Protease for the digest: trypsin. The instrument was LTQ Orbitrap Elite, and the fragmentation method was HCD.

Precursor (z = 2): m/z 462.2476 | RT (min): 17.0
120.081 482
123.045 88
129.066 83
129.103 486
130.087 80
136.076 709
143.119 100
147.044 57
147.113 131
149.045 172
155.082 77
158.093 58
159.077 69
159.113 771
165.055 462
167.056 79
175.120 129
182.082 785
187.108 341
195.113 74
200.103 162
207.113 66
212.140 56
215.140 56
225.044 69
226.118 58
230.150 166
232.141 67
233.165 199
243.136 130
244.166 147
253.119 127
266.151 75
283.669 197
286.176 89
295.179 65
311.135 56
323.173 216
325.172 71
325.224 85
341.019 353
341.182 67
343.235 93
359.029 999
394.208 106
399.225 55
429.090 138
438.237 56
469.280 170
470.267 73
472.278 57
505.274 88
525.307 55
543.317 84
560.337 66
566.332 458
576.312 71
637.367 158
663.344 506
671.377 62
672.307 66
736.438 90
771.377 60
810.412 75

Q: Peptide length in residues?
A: Its length is 8 residues.

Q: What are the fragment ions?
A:
m/z 182.082: y1 +Y
m/z 253.119: y2 +A
m/z 230.150: b2 +TK
m/z 343.235: b3 +L
m/z 472.278: b4 +E
m/z 543.317: b5 +A
m/z 671.377: b6 +Q
m/z 212.140: b2-H2O
m/z 325.224: b3-H2O
m/z 525.307: b5-H2O
m/z 136.076: imm Y

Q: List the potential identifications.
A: TKLEAQAY [0.99]